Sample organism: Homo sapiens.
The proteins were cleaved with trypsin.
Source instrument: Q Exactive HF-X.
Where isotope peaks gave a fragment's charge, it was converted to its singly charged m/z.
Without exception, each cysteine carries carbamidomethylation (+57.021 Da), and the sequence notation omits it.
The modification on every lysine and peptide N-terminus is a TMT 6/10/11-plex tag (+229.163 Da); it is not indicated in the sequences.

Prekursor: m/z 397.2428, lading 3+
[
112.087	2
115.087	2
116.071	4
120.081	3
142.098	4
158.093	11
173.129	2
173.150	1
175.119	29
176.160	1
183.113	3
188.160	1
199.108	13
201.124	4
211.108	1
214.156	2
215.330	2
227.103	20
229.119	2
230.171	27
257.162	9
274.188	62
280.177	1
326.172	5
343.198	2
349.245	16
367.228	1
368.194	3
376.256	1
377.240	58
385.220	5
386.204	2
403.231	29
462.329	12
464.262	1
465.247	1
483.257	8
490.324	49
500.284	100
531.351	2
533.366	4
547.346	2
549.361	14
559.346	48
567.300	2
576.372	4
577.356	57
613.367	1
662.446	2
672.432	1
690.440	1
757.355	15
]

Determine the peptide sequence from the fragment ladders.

The precursor m/z of 397.2428 at charge 3+ translates to a neutral mass of 1188.707 Da.

y series, reading in from the C-terminus, initial value water plus a proton (19.018):
y1 175.119: +156.101 = R
y2 274.188: +99.069 = V
y3 403.231: +129.043 = E
y4 500.284: +97.053 = P
y5 613.367: +113.083 = L/I
Difference between MH+ and the last y ion: 576.35 = an unresolved gap

b series | from N-terminus | start H+ (1.007):
b1 377.240: +376.233 = F with the terminal +229.16
b2 490.324: +113.084 = L/I
b3 577.356: +87.032 = S
b4 690.440: +113.084 = L/I

matched_peptide = FLSLPEVR; calculated_mass = 1188.707 Da. Note that the steps do not separate L from I.

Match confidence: 99%
Ions assigned: 112.09 immonium R-NH3 | 120.08 immonium F | 158.09 y1-NH3 | 173.13 int(LS-CO) | 175.12 y1 | 183.11 int(LS-H2O) | 199.11 int(PE-CO) | 201.12 int(LS) | 211.11 int(EV-H2O) | 227.10 int(PE) | 229.12 int(EV) | 230.17 cleaved tag | 257.16 y2-NH3 | 274.19 y2 | 326.17 int(PEV) | 349.25 a1 | 377.24 b1 | 385.22 y3-H2O | 386.20 y3-NH3 | 403.23 y3 | 462.33 a2 | 483.26 y4-NH3 | 490.32 b2 | 500.28 y4 | 549.36 a3 | 559.35 b3-H2O | 577.36 b3 | 613.37 y5 | 662.45 a4 | 672.43 b4-H2O | 690.44 b4